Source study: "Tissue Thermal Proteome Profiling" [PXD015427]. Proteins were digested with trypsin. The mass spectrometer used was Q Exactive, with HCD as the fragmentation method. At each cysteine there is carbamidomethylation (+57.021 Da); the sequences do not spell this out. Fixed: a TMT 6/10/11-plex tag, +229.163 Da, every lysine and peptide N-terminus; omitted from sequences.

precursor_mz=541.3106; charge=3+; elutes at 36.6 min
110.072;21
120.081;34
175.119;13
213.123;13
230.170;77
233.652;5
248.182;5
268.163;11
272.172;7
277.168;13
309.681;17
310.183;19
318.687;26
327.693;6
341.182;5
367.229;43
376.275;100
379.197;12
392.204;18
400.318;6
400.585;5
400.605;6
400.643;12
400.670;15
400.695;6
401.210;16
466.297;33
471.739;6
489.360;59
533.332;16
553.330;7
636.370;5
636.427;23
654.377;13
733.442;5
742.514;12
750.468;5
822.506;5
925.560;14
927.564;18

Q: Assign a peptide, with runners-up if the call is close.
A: {"HVSTM(ox)ANFLK": "near certain"}

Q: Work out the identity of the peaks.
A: 110.072 is immonium H; 120.081 is immonium F; 230.170 is intact tag; 233.652 is b2++; 268.163 is b3-H2O++; 277.168 is b3++; 318.687 is b4-H2O++; 327.693 is b4++; 367.229 is b1; 376.275 is y1; 392.204 is b5-H2O++; 401.210 is b5++; 466.297 is b2; 489.360 is y2; 553.330 is b3; 636.370 is b4-H2O; 636.427 is y3; 654.377 is b4; 733.442 is y4-NH3; 750.468 is y4

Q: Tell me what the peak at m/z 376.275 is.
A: That's y1 at m/z 376.275, in other words the last residue (K), charge 1+.